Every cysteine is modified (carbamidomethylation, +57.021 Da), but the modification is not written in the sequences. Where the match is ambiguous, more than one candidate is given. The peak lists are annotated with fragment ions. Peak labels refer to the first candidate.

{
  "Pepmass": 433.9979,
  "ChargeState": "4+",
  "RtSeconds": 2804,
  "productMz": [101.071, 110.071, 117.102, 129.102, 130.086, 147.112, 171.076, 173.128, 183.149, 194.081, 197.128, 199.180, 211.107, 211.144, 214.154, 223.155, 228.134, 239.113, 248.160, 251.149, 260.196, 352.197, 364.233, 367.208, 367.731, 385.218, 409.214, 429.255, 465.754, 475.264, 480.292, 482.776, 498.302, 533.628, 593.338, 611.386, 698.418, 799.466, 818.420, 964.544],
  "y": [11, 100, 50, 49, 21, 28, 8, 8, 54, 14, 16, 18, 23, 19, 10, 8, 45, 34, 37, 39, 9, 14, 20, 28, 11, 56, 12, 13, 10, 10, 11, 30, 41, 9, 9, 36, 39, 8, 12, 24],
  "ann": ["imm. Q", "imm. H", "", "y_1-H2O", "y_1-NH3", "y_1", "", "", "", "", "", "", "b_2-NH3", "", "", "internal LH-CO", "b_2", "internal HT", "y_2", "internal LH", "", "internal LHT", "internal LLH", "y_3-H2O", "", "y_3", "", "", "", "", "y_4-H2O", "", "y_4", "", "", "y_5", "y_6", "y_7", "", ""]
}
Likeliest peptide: VQLLHTQNTSLIHTK (0.99)
Modified residues: none
Backbone bonds with an ion: 8 of 14
Source protein: Myosin-3 (MYH3, P11055)
Protein's organism: Homo sapiens
Order not shown by the fragments: V1-Q2, L3-N8

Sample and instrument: Taxon: Homo sapiens. Experimental condition: method: strong cation exchange fractionation; extract: strong cation exchange peptide fraction; fraction: SCX fraction X. The digestion used trypsin. Fragmentation technique: HCD.